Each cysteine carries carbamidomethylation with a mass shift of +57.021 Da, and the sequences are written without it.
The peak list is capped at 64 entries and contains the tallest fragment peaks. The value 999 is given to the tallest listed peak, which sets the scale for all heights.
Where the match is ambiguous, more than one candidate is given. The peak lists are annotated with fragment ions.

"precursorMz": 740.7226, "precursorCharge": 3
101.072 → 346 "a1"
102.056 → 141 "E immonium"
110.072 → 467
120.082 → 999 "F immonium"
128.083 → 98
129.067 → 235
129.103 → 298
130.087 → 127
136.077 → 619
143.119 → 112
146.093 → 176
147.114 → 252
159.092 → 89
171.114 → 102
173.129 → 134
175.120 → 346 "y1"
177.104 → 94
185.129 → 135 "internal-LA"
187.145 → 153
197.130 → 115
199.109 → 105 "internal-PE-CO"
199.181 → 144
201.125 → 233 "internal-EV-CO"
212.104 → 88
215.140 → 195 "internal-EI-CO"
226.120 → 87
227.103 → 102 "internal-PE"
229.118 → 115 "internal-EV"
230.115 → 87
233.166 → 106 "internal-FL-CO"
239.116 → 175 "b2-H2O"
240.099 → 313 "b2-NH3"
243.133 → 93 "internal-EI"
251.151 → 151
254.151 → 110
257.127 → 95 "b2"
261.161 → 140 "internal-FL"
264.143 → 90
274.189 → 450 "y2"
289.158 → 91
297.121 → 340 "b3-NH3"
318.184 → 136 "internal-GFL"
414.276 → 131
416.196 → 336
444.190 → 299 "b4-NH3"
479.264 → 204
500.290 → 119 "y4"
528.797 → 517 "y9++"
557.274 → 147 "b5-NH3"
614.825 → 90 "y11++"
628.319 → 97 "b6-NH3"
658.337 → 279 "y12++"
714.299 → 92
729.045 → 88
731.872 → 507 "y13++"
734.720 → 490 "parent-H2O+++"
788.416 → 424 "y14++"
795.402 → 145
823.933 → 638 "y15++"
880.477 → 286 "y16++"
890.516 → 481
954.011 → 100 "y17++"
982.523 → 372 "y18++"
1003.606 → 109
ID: QQGFLALFSGDTGEIRPEVR (prob. 0.99)
Chemical formula: C98H154N28O31
Error: +5.6 ppm
Bonds covered: 12 of 19
Protein: RuvB-like helicase 2 (RVB2, Q5AGZ9)
Species: Candida albicans

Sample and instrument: Organism of origin: Candida albicans. Digestion enzyme: trypsin. The peptide ions were fragmented by HCD; the mass spectrometer was LTQ Orbitrap Elite.